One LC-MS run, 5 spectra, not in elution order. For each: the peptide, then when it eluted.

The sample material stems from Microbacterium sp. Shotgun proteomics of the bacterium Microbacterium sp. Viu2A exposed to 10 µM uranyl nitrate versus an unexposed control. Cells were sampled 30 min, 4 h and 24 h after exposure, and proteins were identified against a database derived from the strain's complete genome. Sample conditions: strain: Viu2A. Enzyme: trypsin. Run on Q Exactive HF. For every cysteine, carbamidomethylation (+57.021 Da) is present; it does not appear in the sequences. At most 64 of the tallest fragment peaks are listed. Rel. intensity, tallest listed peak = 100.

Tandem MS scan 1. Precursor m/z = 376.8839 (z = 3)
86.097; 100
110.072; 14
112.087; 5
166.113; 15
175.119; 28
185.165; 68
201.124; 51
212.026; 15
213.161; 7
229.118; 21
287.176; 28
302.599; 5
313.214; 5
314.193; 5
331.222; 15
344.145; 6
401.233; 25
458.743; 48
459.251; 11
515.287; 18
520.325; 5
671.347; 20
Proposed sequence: VIDIDLERR (firm)
Fragment matches: {"86.097": "L/I immonium", "112.087": "R-17 immonium", "166.113": "y2(2+)", "175.119": "y1", "185.165": "a2", "201.124": "internal ID-28", "213.161": "b2", "229.118": "internal ID", "287.176": "y4(2+)", "314.193": "y2-17", "331.222": "y2", "344.145": "internal DID", "401.233": "y6(2+)", "458.743": "y7(2+)", "515.287": "y8(2+)", "671.347": "y5-17"}
Eluted at 51.7 min

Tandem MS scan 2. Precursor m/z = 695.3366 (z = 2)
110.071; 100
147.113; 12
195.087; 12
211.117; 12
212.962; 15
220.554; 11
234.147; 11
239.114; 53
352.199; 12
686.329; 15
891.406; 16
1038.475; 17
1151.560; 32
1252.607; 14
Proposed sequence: HTIFGEVADDASK (firm)
Fragment matches: {"110.071": "H immonium", "147.113": "y1", "211.117": "a2", "234.147": "y2", "239.114": "b2", "352.199": "b3", "686.329": "p-18(2+)", "891.406": "y9", "1038.475": "y10", "1151.560": "y11", "1252.607": "y12"}
Eluted at 57.2 min

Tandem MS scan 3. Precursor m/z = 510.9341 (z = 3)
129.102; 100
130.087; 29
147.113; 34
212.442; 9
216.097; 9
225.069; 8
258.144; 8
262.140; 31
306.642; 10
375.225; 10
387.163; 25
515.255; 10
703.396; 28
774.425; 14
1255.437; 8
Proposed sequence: RDDKNQASQLLDK (firm)
Fragment matches: {"129.102": "y1-18", "130.087": "y1-17", "147.113": "y1", "216.097": "internal SQ", "262.140": "y2", "306.642": "b5-17(2+)", "375.225": "y3", "387.163": "b3", "515.255": "b4", "703.396": "y6", "774.425": "y7"}
Eluted at 27.2 min

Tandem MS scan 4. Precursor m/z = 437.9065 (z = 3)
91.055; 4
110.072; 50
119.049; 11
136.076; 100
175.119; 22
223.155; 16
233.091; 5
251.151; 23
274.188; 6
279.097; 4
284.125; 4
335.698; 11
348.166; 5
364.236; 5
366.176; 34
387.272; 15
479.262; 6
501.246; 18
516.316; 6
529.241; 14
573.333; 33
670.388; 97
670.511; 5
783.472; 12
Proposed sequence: YDLHIPGELVR (firm)
Fragment matches: {"110.072": "H immonium", "136.076": "Y immonium", "175.119": "y1", "223.155": "internal LH-28", "251.151": "internal LH", "274.188": "y2", "279.097": "b2", "284.125": "internal PGE", "335.698": "y6(2+)", "364.236": "internal LHI", "366.176": "internal DLH", "387.272": "y3", "479.262": "internal DLHI", "501.246": "a4", "516.316": "y4", "529.241": "b4", "573.333": "y5", "670.388": "y6", "783.472": "y7"}
Eluted at 77.0 min

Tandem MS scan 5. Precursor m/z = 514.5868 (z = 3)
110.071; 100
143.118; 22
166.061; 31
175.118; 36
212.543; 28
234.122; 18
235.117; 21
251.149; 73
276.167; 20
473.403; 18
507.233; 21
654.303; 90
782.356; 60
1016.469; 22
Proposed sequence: LHQFPHQFSGGMR (firm)
Fragment matches: {"110.071": "H immonium", "175.118": "y1", "235.117": "internal PH", "251.149": "b2", "507.233": "y5", "654.303": "y6", "782.356": "y7", "1016.469": "y9"}
Eluted at 49.0 min